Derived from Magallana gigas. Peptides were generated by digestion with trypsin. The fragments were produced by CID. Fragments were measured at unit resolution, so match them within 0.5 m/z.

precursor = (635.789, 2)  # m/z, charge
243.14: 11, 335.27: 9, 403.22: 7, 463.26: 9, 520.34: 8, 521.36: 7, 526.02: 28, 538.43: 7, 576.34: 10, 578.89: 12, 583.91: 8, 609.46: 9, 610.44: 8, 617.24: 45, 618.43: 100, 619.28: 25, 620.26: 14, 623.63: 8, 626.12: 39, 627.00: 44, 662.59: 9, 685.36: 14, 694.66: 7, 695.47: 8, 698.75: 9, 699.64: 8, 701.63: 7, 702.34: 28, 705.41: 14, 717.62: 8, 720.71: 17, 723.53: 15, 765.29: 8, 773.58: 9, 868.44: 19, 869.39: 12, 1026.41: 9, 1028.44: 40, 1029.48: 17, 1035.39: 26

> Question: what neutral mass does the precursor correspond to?
1269.563 Da, which is the difference m/z − 1.00728 multiplied by 2.

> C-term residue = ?
Lysine, symbol K.

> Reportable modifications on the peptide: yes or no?
Yes, as follows: carbamidomethylation on C3.

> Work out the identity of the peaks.
335.27  y3
463.26  y4
576.34  y5
705.41  y6
868.44  y7
1028.44  y8
578.89  y9++
243.14  b2
403.22  b3
627.00  precursor-H2O++
869.39  y7 iso1
1029.48  y8 iso1

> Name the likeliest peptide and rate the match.
1. NQC(cam)YELQSTK | 0.99